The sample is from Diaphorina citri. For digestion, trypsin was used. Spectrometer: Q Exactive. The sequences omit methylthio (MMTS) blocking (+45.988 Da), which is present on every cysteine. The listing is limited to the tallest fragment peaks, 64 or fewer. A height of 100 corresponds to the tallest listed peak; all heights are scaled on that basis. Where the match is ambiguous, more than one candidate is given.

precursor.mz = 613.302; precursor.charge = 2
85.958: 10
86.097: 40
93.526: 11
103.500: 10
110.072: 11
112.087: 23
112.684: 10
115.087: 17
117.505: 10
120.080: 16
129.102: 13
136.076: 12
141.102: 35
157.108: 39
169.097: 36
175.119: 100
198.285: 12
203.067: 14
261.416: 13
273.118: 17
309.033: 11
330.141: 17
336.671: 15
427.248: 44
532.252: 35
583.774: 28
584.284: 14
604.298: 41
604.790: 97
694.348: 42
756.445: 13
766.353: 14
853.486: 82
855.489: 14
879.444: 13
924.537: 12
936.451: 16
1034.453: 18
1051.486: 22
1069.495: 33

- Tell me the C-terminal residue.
  Arginine [R].

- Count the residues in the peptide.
  Length: 10 residues.

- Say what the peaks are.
  m/z 86.097: L/I immonium
m/z 112.087: R-17 immonium
m/z 120.080: F immonium
m/z 136.076: Y immonium
m/z 157.108: y1-18
m/z 175.119: y1
m/z 203.067: int(DS)
m/z 273.118: y2-17
m/z 330.141: y3-17
m/z 532.252: b4
m/z 604.298: prec-18^2
m/z 604.790: prec-17^2
m/z 694.348: y6
m/z 766.353: b6
m/z 879.444: b7
m/z 936.451: b8
m/z 1034.453: b9-17
m/z 1051.486: b9
m/z 1069.495: y9

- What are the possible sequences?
  RPYDSFLGDR
Probability: 0.99

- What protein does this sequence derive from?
  Venom acid phosphatase Acph-1 isoform X1 (LOC103511891, A0A1S3D5S2), residues 126 to 135; the same sequence is also encoded elsewhere (other genes: 1).

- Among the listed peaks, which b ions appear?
  b4, b6, b7, b8 and b9.

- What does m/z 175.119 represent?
  That peak, m/z 175.119, is y1: the last residue (R), charge 1+.